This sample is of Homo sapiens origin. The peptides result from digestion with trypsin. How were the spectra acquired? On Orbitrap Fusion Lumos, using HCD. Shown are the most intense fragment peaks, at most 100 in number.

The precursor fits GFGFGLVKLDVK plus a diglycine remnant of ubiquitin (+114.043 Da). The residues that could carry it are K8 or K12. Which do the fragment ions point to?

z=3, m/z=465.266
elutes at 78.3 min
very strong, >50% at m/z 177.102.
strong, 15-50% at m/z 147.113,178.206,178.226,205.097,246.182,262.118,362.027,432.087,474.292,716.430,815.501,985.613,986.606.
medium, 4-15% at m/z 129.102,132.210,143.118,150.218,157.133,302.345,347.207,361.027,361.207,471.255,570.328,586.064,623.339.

The site is K8: GFGFGLVK[+114.0429]LDVK. The assignment to K8 agrees with y1+ at 147.113, y2+ at 246.182 and y4+ at 474.292, while the assignment to K12 does not.

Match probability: 99%
Peak assignments: 147.11 [y1+]; 246.18 [y2+]; 361.21 [y3+]; 474.29 [y4+]; 716.43 [y5+]; 815.50 [y6+]; 985.61 [y8+]; 205.10 [b2+]; 262.12 [b3+]; 129.10 [y1-H2O+]; 177.10 [a2+]; 471.26 [internal K[+114.0429]LD]; 570.33 [internal VK[+114.0429]LD]